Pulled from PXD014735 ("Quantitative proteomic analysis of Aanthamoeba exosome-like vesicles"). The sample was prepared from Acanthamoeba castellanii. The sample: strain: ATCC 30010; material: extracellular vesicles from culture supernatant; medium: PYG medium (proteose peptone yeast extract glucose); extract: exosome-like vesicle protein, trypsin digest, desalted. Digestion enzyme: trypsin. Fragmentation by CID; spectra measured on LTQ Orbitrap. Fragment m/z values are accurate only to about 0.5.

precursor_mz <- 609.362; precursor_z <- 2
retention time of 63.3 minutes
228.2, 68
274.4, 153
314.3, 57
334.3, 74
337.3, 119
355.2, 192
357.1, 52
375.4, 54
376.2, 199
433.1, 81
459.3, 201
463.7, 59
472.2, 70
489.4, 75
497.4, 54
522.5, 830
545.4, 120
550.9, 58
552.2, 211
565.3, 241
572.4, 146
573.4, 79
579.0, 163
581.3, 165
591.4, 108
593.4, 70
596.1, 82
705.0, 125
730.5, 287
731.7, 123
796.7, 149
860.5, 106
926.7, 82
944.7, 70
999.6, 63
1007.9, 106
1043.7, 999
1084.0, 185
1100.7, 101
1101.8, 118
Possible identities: {"TPFLLGTTIVGV": 0.99}
Matched intensity: 34% | Bonds covered: 6 of 11 | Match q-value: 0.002 | Protein: Leucine-binding protein domain-containing protein (ACA1_279470, L8H749) | Position in protein: 209-220 | Taxon: Acanthamoeba castellanii | Specificity: one end was not made by the enzyme
Ion assignments:
228.2, 68 (?)
274.4, 153 (y3)
314.3, 57 (?)
334.3, 74 (?)
337.3, 119 (?)
355.2, 192 (?)
357.1, 52 (?)
375.4, 54 (?)
376.2, 199 (?)
433.1, 81 (?)
459.3, 201 (b4)
463.7, 59 (?)
472.2, 70 (?)
489.4, 75 (?)
497.4, 54 (?)
522.5, 830 (?)
545.4, 120 (?)
550.9, 58 (?)
552.2, 211 (?)
565.3, 241 (?)
572.4, 146 (b5)
573.4, 79 (?)
579.0, 163 (?)
581.3, 165 (?)
591.4, 108 (?)
593.4, 70 (?)
596.1, 82 (?)
705.0, 125 (?)
730.5, 287 (b7)
731.7, 123 (b7 13C)
796.7, 149 (?)
860.5, 106 (?)
926.7, 82 (b9-H2O)
944.7, 70 (b9)
999.6, 63 (?)
1007.9, 106 (?)
1043.7, 999 (b10)
1084.0, 185 (?)
1100.7, 101 (b11)
1101.8, 118 (?)